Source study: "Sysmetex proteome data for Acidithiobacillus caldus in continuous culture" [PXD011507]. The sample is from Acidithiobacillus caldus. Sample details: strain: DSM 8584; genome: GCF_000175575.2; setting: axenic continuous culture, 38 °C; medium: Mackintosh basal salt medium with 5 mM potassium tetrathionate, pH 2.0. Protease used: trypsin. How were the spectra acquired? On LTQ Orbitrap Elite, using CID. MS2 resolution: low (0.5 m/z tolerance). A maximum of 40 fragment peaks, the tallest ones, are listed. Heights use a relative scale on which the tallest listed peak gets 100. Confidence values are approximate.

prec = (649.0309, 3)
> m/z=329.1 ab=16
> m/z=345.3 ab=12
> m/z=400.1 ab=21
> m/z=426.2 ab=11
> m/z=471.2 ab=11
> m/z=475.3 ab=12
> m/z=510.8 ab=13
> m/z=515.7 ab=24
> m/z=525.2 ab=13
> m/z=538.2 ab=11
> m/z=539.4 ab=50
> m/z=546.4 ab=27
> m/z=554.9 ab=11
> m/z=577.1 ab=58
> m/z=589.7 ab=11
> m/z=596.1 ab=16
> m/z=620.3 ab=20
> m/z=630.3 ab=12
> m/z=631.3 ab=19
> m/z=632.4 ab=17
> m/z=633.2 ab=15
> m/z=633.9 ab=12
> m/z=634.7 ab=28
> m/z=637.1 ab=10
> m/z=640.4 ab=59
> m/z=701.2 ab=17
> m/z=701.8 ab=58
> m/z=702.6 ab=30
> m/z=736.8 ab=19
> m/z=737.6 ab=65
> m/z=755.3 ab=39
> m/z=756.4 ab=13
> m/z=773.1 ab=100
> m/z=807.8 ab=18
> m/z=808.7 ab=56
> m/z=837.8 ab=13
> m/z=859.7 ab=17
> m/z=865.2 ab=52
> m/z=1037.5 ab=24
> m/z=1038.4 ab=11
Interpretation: LNAVRPQGLAAVTEVHNR (highly likely, 90%)
Calculated monoisotopic mass: 1944.0653 Da | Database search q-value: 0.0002
Peak labels: y6 at 755.3, b11++ or y10-H2O++ at 546.4, y16++ at 859.7, b12++ at 596.1, b10++ at 510.8, y6 M+1 at 756.4, y4 at 525.2, b9++ at 475.3, y3 at 426.2